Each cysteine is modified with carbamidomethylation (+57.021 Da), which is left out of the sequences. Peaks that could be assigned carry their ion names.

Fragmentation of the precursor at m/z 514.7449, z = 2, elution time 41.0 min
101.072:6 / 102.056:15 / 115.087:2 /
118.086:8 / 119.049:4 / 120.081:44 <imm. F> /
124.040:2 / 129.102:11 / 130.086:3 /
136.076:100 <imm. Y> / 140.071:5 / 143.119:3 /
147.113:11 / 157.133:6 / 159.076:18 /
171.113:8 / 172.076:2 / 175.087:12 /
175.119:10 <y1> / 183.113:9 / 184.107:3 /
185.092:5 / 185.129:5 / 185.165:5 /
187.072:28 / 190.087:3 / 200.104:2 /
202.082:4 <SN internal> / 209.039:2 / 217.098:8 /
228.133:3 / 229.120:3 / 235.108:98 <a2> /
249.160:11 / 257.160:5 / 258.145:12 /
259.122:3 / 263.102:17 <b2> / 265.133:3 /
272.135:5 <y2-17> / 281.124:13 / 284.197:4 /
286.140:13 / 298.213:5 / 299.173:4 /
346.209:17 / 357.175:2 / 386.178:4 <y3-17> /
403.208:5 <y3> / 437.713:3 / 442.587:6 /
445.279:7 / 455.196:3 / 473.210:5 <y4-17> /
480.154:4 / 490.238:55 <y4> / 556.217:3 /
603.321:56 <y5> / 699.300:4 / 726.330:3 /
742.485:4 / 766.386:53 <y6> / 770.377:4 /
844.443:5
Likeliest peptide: DFYLSNNR 99%
Chemical formula: C45H65N13O15
Mass error: +2.9 ppm
Matched intensity: 58%
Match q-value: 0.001
Source protein: GumN family protein (HMPREF9195_02336, A0AA87TDW6)
Protein positions: 233-240
Observed mass: 1027.475 Da
Another precursor seems to contribute: GEVALIVAQK/2 at m/z 514.31, with y1 147.113, b2 187.072, b3 286.140, y3 346.209, b4 357.175, y4 445.279, y7 742.485

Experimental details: Digested with trypsin. Tandem mass spectra were obtained on Q Exactive.